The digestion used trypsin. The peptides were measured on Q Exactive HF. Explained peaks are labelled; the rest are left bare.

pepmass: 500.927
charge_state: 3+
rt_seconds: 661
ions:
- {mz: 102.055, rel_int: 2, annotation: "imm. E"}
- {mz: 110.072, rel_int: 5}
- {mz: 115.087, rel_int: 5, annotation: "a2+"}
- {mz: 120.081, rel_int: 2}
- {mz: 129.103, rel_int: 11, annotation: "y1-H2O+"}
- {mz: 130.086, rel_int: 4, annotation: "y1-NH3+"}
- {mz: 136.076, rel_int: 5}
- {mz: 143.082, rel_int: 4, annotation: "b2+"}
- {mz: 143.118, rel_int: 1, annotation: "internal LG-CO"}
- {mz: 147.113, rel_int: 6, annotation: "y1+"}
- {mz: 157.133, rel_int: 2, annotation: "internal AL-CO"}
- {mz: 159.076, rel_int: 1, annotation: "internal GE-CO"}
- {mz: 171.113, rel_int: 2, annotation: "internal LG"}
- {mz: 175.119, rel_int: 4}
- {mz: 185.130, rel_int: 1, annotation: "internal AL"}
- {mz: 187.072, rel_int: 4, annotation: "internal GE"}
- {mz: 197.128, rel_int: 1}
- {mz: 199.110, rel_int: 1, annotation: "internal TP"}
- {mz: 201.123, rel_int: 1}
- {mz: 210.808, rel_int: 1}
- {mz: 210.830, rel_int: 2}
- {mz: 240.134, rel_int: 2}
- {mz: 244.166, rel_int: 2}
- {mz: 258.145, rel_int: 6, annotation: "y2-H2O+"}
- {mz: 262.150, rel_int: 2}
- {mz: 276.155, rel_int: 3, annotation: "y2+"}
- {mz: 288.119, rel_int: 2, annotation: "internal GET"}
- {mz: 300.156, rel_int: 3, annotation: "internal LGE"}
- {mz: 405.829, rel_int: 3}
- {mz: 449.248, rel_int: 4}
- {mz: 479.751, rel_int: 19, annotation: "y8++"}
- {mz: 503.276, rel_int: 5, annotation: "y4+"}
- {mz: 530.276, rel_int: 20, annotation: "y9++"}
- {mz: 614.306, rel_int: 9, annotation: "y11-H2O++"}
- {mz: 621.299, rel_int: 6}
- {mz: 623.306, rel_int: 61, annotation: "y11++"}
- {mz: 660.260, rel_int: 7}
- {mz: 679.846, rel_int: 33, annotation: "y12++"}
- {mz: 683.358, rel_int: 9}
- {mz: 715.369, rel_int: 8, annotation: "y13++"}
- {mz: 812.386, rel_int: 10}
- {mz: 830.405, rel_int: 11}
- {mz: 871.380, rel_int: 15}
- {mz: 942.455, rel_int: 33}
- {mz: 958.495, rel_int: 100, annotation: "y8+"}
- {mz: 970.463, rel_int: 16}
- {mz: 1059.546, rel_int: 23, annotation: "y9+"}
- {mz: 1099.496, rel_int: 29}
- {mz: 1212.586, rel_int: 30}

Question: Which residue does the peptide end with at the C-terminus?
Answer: K, that is, lysine.

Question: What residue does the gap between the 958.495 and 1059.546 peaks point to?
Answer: The gap comes to 101.051. The residue that fits is threonine (T), residue mass 101.048.

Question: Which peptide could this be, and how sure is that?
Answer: {"AALGETPSRDQVEK": "secure"}

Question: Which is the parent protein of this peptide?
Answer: Citrate synthase (PPAR00522_LOCUS15355, A0A6U0X887, Polytomella parva), residues 318 to 331.

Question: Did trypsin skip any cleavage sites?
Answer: Number missed: 1, directly after R9.

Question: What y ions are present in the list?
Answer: y1, y2, y4, y8, y9, y11, y12 and y13.

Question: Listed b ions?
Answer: b2.